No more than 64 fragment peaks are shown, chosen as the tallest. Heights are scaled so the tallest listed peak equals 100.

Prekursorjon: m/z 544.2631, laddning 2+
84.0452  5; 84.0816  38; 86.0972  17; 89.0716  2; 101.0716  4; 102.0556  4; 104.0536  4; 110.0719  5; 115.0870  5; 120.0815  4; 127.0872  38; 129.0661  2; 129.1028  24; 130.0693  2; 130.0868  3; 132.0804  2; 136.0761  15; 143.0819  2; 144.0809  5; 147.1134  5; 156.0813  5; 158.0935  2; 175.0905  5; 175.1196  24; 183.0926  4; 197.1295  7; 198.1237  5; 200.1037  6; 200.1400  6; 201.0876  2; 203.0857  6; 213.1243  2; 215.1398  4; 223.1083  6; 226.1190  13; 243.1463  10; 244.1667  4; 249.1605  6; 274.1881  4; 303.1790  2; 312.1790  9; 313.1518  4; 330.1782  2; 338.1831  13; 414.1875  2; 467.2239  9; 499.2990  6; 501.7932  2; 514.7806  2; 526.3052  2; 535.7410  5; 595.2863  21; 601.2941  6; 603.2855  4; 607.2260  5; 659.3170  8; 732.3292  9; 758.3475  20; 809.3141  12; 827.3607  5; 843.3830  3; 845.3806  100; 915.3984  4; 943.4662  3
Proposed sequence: AK[+43.0058]SYQEYR, 75%; or [+43.0058]-AKSYQEYR, 10%
Peaks accounted for for the leading candidate:
84.05,imm(E-H2O)
101.07,imm(Q)
102.06,imm(E)
136.08,imm(Y)
158.09,y1-NH3
175.12,y1
226.12,b2-NH3
243.15,b2
313.15,b3-NH3
330.18,b3
338.18,y2
414.19,y6-H2O^2+
467.22,y3
595.29,y4
603.29,b5-H2O
732.33,b6-H2O
758.35,y5
845.38,y6

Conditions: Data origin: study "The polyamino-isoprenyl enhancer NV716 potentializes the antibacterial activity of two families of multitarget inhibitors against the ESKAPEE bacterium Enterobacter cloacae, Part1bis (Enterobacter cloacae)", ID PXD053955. The biological material was derived from Enterobacter cloacae. The sample: strain: ATCC 23355; material: cell lysate; extract: streptavidin enrichment of click-labelled proteins. Peptides were produced with trypsin as the protease. Mass spectrometer used: Q Exactive Plus. Fragment peaks have been charge-reduced to 1+ wherever their charge could be determined.